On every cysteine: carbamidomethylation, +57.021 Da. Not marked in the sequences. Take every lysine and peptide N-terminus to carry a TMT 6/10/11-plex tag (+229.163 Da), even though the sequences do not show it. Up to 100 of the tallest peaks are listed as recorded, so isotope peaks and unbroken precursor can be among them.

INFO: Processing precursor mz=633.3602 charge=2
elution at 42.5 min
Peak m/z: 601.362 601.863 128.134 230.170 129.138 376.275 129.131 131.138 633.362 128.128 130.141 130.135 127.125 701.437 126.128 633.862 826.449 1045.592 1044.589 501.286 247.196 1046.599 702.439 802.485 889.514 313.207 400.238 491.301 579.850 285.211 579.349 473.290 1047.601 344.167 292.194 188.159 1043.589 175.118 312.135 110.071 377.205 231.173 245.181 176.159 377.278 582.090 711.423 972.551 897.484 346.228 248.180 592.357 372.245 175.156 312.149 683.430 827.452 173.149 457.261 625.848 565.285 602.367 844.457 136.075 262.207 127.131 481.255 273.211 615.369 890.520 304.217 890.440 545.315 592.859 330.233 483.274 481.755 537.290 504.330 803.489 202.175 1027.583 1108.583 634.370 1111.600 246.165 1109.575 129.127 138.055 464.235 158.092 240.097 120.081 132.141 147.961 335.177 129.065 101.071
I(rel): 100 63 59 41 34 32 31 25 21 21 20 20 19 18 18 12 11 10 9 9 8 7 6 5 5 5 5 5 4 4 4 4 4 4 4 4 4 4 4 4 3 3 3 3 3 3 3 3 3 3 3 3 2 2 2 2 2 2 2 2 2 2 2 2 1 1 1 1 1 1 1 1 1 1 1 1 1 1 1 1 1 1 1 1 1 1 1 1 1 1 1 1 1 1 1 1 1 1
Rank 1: M(ox)STPIDK (confidence 0.99)
Mods: oxidation on M1
Molecular formula: C49[13C]8H98N10[15N]2O17S
Explained intensity: 81%
Bonds covered: 5 of 6
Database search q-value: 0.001
Taxon: Mus musculus
What each peak is:
126.128,reporter
127.125,reporter
127.131,reporter
128.128,reporter
128.134,reporter
129.127,reporter
129.131,reporter
129.138,reporter
130.135,reporter
130.141,reporter
131.138,reporter
132.141,reporter isotope
230.170,tag ion
231.173,tag ion isotope
376.275,y1
377.205,b1
377.278,y1 isotope
400.238,b2-CH4SO
464.235,b2
473.290,y2-H2O
491.301,y2
501.286,b3-CH4SO
537.290,a3
565.285,b3
601.362,prec-CH4SO++
601.863,prec-CH4SO++ isotope
602.367,prec-CH4SO++ 2nd isotope
633.362,prec++
633.862,prec++ isotope
683.430,y4-H2O
701.437,y4
702.439,y4 isotope
711.423,b5-CH4SO
802.485,y5
803.489,y5 isotope
826.449,b6-CH4SO
827.452,b6-CH4SO isotope
889.514,y6
890.440,b6
890.520,y6 isotope

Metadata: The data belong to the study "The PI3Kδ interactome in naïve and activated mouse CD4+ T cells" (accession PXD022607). Sampled organism(s): Mus musculus. Sample details: material: CD4+ T cell blasts; extract: streptavidin affinity purification; mixed: p110δ-AviTag vs control pull-down, unstimulated vs TCR-stimulated. The sample was digested using trypsin. Instrument: Q Exactive Plus, HCD.